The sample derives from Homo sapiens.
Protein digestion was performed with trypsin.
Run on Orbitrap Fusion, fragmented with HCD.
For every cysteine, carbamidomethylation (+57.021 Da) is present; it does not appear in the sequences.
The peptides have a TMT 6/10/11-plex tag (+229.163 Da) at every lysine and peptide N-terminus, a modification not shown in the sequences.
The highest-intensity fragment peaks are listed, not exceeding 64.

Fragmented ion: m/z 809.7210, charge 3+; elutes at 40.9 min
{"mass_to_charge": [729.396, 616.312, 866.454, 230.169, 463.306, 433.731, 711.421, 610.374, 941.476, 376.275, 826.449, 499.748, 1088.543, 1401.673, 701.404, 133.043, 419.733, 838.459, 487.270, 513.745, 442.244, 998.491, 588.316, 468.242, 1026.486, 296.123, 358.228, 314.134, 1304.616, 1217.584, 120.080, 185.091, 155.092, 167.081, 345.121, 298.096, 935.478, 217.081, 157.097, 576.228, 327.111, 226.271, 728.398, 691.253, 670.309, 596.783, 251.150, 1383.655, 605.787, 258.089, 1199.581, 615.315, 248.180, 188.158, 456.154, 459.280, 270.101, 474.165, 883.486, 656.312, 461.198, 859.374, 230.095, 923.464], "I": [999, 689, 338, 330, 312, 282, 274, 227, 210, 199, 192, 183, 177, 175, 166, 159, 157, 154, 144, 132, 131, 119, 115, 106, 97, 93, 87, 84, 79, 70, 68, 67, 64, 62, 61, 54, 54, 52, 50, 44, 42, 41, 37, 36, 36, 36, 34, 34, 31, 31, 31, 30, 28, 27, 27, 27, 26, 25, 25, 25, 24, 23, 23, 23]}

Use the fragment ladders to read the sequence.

The neutral mass calculated from the precursor m/z 809.7210 and charge 3+ is 2426.141 Da.

y ladder from the C-terminus, baseline water + proton = 19.018:
y1 376.275: +357.257 = K(+229.16)
y2 463.306: +87.031 = S
y3 610.374: +147.068 = F
y4 711.421: +101.047 = T
y5 826.449: +115.028 = D
y6 941.476: +115.027 = D
y7 1088.543: +147.067 = F
y8 1217.584: +129.041 = E
y9 1304.616: +87.032 = S
y10 1401.673: +97.057 = P
MH+ exceeds the last y ion by 1025.48, corresponding to an open gap

Stepping through the b ions from the N-terminus, beginning from a proton (1.007):
b1 358.228: +357.221 = Q with the terminal +229.16
b2 487.270: +129.042 = E
b3 616.312: +129.042 = E
b4 729.396: +113.084 = L/I
b5 866.454: +137.058 = H
b6 1026.486: +160.032 = C(+57.02)

Matched peptide: QEELHCPSEFDDTFSK. Calculated mass: 2426.147 Da. Telling L from I takes more than these masses.

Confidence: near certain, 99%
Peak identities:
120.080: imm F
133.043: imm C(cam)
157.097: internal-PS-CO
167.081: internal-PS-H2O
185.091: internal-PS
217.081: internal-SE
230.095: internal-CP-CO
230.169: whole tag
251.150: internal-LH
258.089: internal-CP
270.101: internal-HC-CO
296.123: internal-PSE-H2O
298.096: internal-HC
314.134: internal-PSE
327.111: internal-CPS-H2O
345.121: internal-CPS
358.228: b1+
376.275: y1+
433.731: b5++
463.306: y2+
474.165: internal-CPSE
487.270: b2+
513.745: b6++
576.228: internal-PSEFD
588.316: a3+
596.783: b8-H2O++
605.787: b8++
610.374: y3+
616.312: b3+
670.309: b9++
691.253: internal-PSEFDD
701.404: a4+
711.421: y4+
729.396: b4+
826.449: y5+
838.459: a5+
866.454: b5+
923.464: y6-H2O+
941.476: y6+
998.491: a6+
1026.486: b6+
1088.543: y7+
1199.581: y8-H2O+
1217.584: y8+
1304.616: y9+
1383.655: y10-H2O+
1401.673: y10+